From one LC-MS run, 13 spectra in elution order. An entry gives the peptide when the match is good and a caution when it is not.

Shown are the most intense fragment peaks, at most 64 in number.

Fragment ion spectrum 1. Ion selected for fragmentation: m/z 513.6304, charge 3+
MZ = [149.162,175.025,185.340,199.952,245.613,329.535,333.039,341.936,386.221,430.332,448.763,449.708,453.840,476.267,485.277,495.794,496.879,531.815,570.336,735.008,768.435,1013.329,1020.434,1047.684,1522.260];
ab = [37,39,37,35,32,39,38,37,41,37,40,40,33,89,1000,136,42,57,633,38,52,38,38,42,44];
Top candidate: GRKLDPTKEKRGPG
How sure: 90%
Close rivals: nothing close
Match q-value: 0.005 | Species: Homo sapiens | Observed mass: 1537.869 Da | Residues the ladder does not order: G1-D5, P6-T7, K8-G14
Fragment assignments: y9-H2O^2 (476.267); y9^2 (485.277); b5 (570.336); b7 (768.435)

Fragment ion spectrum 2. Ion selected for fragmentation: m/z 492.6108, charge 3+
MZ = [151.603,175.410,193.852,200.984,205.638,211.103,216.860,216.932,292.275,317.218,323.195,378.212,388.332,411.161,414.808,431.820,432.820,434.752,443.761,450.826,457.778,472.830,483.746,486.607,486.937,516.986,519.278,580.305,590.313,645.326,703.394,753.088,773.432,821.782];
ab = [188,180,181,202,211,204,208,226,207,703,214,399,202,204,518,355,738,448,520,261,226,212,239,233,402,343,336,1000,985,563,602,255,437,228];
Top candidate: TRTQGTKIASDGLK
How sure: 90%
Close rivals: nothing close
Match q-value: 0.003 | Species: Homo sapiens | Observed mass: 1474.811 Da | Residues the ladder does not order: T1-T6, S10-D11, G12-K14
Fragment assignments: y3 (317.218); b7-H2O^2 (378.212); b8-H2O^2 (434.752); b8^2 (443.761); y9-H2O^2 (457.778); parent-H2O^3 (486.607); parent-NH3^3 (486.937); y5 (519.278); b11^2 (580.305); y6 (590.313); b6 (645.326); y7 (703.394); b7 (773.432)

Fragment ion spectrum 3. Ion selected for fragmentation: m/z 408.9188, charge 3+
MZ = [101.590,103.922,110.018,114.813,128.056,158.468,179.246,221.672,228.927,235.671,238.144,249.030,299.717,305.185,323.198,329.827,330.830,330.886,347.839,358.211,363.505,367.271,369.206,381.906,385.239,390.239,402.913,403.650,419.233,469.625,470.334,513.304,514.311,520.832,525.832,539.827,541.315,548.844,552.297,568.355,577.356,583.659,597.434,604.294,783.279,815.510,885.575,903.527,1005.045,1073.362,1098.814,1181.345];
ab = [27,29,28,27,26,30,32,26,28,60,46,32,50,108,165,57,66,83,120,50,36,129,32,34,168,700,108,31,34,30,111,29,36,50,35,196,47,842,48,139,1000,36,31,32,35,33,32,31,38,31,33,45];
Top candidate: AGGGRIDKPILK
How sure: 90%
Close rivals: nothing close
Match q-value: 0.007 | Species: Homo sapiens | Observed mass: 1223.735 Da | Residues the ladder does not order: G3-D7, P9-L11
Fragment assignments: y4^2 (235.671); y5^2 (299.717); b8-H2O^2 (369.206); y11^3 (385.239); parent-H2O^3 (402.913); y4 (470.334); b11^2 (539.827); y10^2 (548.844); y11-H2O^2 (568.355); y11^2 (577.356)

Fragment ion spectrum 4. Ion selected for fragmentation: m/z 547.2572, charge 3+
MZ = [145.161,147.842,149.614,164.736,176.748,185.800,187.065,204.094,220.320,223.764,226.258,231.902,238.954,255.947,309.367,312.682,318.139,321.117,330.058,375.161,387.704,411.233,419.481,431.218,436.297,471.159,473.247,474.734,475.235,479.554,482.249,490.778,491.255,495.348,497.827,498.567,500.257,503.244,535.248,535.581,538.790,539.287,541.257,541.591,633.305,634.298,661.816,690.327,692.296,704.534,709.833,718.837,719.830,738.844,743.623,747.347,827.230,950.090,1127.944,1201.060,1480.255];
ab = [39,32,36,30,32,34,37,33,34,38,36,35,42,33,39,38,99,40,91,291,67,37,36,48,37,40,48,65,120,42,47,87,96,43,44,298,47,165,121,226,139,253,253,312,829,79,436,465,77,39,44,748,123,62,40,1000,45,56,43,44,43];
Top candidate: KGGNFGGRSSGPYGGGGQ
How sure: 99%
Close rivals: nothing close
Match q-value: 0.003 | Observed mass: 1638.750 Da | Residues the ladder does not order: K1-R8, P12-Y13
Fragment assignments: y2 (204.094); y4 (318.139); y5 (375.161); b8^2 (387.704); b9^2 (431.218); b10^2 (474.734); b11^2 (503.244); parent-H2O^3 (541.257); parent-NH3^3 (541.591); b13^2 (633.305); b14^2 (661.816); b15^2 (690.327); y8 (692.296); b16-H2O^2 (709.833); b16^2 (718.837); b17-NH3^2 (738.844); b17^2 (747.347)

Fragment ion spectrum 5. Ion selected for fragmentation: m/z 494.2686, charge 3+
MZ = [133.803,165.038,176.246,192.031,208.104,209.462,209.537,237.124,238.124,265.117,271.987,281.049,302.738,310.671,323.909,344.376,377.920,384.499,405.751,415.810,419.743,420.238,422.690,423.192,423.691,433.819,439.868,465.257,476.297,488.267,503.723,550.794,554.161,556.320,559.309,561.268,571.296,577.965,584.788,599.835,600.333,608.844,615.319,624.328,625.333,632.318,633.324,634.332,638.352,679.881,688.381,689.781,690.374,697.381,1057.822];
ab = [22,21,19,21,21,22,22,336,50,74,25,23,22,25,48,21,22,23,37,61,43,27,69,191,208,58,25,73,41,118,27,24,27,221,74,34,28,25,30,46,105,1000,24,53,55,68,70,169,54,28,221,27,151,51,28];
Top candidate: TYVTPRRPFEKS
How sure: 90%
Close rivals: nothing close
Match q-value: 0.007 | Species: Homo sapiens | Observed mass: 1479.784 Da | Residues the ladder does not order: T4-E10
Fragment assignments: a2 (237.124); b2 (265.117); parent-H2O^3 (488.267); b9-H2O^2 (550.794); y9^2 (559.309); y10-H2O^2 (599.835); y10-NH3^2 (600.333); y10^2 (608.844); b10-H2O^2 (615.319); b10^2 (624.328); b11^2 (688.381); y11^2 (690.374)

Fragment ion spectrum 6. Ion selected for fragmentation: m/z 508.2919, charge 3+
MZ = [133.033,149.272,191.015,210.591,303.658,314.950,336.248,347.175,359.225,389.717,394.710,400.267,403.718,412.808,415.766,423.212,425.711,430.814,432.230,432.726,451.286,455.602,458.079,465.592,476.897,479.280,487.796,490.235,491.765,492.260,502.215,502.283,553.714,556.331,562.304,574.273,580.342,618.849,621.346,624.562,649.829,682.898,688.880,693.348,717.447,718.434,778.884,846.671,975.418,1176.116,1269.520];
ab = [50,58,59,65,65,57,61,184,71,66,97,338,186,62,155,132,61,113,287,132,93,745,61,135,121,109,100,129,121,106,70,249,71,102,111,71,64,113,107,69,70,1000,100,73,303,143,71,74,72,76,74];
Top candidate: SAPRHGSLGFLPRK
How sure: 99%
Close rivals: nothing close
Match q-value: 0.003 | Species: Homo sapiens | Observed mass: 1521.854 Da | Residues the ladder does not order: S1-A2, P3-R4, F10-L11, P12-R13
Fragment assignments: b6^2 (303.658); b7^2 (347.175); y6^2 (359.225); b8-H2O^2 (394.710); y3 (400.267); b8^2 (403.718); y7^2 (415.766); b9^2 (432.230); y12^3 (455.602); y9-NH3^2 (479.280); y9^2 (487.796); parent-H2O^3 (502.283); y10^2 (556.331); b11^2 (562.304); y12^2 (682.898); b13^2 (688.880); b7 (693.348); y6 (717.447)

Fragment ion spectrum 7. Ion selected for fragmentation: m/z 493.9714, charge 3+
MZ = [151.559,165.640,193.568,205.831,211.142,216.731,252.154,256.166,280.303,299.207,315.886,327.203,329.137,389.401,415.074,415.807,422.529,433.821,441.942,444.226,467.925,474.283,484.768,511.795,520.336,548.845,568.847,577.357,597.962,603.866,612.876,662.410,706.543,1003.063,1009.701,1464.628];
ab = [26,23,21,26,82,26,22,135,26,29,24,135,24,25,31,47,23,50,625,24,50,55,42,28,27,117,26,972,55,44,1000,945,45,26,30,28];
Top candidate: GVVAGGGRIDKPILK
How sure: 90%
Close rivals: nothing close
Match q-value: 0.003 | Species: Homo sapiens | Observed mass: 1478.892 Da | Residues the ladder does not order: G1-V2, G7-K15
Fragment assignments: b3 (256.166); a4 (299.207); b4 (327.203); y13^3 (441.942); y9^2 (520.336); y10^2 (548.845); y11-NH3^2 (568.847); y11^2 (577.357); y12-H2O^2 (603.866); y12^2 (612.876); y13^2 (662.410)

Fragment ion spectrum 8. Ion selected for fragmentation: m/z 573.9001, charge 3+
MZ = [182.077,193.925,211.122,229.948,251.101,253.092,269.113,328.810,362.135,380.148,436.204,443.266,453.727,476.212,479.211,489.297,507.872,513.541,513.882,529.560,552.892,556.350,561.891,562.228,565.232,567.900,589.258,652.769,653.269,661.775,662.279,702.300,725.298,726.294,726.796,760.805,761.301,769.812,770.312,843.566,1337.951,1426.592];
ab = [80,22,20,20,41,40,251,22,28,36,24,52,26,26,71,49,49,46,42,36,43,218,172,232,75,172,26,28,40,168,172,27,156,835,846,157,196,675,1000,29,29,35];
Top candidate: DHPSGGSYRDSYESY
How sure: 90%
Close rivals: nothing close
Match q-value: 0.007 | Observed mass: 1718.678 Da | Residues the ladder does not order: D1-H2, P3-R9, D10-Y12
Fragment assignments: y2-H2O (251.101); b2 (253.092); y2 (269.113); y3-H2O (380.148); b9^2 (479.211); parent-H2O^3 (567.900); b12-H2O^2 (652.769); b12-H2O^2 13C (653.269); b12^2 (661.775); b12^2 13C (662.279); y13-H2O^2 (725.298); b13^2 (726.294); b13^2 13C (726.796); b14-H2O^2 (760.805); b14-NH3^2 (761.301); b14^2 (769.812); b14^2 13C (770.312)

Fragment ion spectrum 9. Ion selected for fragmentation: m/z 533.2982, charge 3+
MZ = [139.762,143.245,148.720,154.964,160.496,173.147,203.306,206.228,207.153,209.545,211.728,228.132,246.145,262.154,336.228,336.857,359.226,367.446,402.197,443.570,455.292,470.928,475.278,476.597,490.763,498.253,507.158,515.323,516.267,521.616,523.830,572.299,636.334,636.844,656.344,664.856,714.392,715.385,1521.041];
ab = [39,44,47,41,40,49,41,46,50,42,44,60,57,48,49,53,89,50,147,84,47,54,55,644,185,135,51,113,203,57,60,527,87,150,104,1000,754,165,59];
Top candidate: GIVGKYGTRYGASLR
How sure: 90%
Close rivals: nothing close
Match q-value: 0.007 | Species: Homo sapiens | Observed mass: 1596.873 Da | Residues the ladder does not order: G1-I2, G7-R15
Fragment assignments: y12^3 (443.570); b5 (455.292); y13^3 (476.597); y9^2 (490.763); y10^2 (572.299); y11^2 (636.334); y12-NH3^2 (656.344); y12^2 (664.856); y13^2 (714.392)

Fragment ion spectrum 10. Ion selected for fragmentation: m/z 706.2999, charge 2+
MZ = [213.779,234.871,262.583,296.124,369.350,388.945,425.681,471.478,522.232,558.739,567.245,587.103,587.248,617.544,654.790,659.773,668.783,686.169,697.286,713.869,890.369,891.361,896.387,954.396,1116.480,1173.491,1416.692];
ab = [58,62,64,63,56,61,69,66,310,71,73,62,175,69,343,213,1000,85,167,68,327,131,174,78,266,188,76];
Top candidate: YDSRPGGYGYGYG
How sure: 99%
Close rivals: nothing close
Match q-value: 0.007 | Species: Homo sapiens | Observed mass: 1410.585 Da | Residues the ladder does not order: Y1-D2, S3-R4, P5-Y8, G9-Y10
Fragment assignments: y3 (296.124); b4 (522.232); b10^2 (558.739); y11^2 (567.245); b11^2 (587.248); b12-H2O^2 (659.773); b12^2 (668.783); parent-H2O^2 (697.286); y9 (890.369); b8 (896.387); b10 (1116.480); b11 (1173.491)

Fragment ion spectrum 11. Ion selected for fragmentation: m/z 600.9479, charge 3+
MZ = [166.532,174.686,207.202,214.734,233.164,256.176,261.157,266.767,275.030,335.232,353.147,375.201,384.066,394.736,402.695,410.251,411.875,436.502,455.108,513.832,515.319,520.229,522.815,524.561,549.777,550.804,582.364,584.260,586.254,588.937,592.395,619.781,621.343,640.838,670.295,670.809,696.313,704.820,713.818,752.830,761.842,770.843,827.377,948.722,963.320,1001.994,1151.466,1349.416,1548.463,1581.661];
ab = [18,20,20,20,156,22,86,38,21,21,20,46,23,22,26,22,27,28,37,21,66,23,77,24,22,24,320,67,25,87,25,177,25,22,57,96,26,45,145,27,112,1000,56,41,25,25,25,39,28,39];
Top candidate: FLNSTAGASGGAYEHRY
How sure: 90%
Close rivals: nothing close
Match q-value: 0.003 | Species: Homo sapiens | Observed mass: 1799.822 Da | Residues the ladder does not order: G7-A8, S9-Y17
Fragment assignments: a2 (233.164); b2 (261.157); b3 (375.201); y9^2 (520.229); y11^2 (584.260); y12^2 (619.781); y13^2 (670.295); y14-H2O^2 (704.820); y14^2 (713.818); y15-H2O^2 (761.842); y15^2 (770.843); y16^2 (827.377)

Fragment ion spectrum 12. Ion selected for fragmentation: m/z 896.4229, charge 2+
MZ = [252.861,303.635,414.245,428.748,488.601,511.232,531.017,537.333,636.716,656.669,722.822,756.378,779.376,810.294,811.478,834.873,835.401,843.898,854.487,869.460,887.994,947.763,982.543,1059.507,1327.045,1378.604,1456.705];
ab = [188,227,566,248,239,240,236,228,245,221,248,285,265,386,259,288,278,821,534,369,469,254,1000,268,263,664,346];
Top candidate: SRGIPNMLLSEEETES
How sure: 90%
Close rivals: nothing close
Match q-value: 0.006 | Species: Homo sapiens | Observed mass: 1790.831 Da | Residues the ladder does not order: S1-I4, P5-M7, S10-E13
Fragment assignments: b4 (414.245); b7 (756.378); b14^2 (779.376); y7 (810.294); b15^2 (843.898); b8 (869.460); b9 (982.543); y12 (1378.604); b13 (1456.705)

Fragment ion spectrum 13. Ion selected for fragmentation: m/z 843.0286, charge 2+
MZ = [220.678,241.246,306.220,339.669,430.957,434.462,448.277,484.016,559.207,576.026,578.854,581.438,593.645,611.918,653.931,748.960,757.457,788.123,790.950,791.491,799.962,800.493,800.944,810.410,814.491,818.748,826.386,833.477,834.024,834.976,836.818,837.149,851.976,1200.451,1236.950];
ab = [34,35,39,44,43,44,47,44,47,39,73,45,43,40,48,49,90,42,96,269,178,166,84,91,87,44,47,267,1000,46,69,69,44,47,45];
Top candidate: no confident match
Observed mass: 1684.043 Da

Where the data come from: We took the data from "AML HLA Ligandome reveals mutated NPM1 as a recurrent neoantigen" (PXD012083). The material is from Homo sapiens. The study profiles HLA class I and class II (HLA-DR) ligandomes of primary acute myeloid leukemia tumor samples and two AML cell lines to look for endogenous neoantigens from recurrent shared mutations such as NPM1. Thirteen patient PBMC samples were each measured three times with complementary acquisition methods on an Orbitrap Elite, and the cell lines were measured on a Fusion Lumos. Take into account that no protease digestion was applied to these peptides. Fragmentation method: CID.